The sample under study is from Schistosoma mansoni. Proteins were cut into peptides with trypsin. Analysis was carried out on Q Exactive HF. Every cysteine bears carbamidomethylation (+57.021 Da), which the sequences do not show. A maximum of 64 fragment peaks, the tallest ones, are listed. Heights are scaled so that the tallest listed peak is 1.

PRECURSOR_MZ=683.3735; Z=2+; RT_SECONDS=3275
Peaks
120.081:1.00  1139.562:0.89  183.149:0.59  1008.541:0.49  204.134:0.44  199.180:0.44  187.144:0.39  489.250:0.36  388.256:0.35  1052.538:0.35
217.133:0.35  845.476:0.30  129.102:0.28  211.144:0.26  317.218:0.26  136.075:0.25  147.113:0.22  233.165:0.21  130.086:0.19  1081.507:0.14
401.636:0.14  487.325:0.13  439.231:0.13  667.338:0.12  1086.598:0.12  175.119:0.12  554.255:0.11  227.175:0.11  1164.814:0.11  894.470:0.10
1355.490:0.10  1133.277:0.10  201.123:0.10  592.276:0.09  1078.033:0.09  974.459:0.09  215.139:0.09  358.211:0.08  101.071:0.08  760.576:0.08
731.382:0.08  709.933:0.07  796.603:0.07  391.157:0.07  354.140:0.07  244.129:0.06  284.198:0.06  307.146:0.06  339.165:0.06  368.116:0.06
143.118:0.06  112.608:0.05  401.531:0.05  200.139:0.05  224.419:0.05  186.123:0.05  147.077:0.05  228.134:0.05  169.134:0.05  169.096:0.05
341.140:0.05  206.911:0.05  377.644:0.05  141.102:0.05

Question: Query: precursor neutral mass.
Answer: 1364.732 Da, from (m/z − 1.00728) × 2.

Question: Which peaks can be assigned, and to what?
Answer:
136.075 imm(Y)
175.119 y1
199.180 a2
227.175 b2
439.231 y3
554.255 y4
667.338 y5
894.470 y7
1052.538 y9
1139.562 y10

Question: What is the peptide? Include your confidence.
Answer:
#1 LLSSANLIDTYR	secure

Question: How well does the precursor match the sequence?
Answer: The expected m/z is 683.3723, making the error +1.8 ppm.